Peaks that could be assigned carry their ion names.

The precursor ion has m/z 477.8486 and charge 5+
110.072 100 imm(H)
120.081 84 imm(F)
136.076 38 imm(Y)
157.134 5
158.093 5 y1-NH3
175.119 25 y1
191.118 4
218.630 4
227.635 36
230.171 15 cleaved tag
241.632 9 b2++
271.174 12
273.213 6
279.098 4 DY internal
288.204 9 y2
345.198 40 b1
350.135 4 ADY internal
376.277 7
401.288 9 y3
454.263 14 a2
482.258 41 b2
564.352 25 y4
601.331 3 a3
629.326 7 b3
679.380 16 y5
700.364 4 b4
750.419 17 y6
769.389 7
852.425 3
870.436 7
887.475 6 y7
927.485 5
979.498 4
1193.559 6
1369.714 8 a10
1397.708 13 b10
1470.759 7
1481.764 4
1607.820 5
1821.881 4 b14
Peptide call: [+229.1629]-DHFALDRPSETHADYLLR (0.99)
PTMs: a TMT 6/10/11-plex tag on the N-terminus; Formula: C103[13C]4H162N29[15N]O32; Calculated monoisotopic mass: 2384.2076 Da; Bond coverage: 12 of 17; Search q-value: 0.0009; Protein's organism: Homo sapiens

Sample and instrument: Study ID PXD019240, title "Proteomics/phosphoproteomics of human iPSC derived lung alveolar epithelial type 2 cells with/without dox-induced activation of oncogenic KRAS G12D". Sample from Homo sapiens. Conditions of this sample: strain: iPSC line with NKX2-1 GFP and SFTPC tdTomato reporters; material: iPSC-derived alveolar epithelial type 2 cells; genotype: doxycycline-inducible KRAS G12D in AAVS1; extract: whole proteome; tmt mix: doxycycline vs vehicle. Digestion enzyme: trypsin. Instrument = Q Exactive HF-X. Note that fragments of known charge are reported as if singly charged.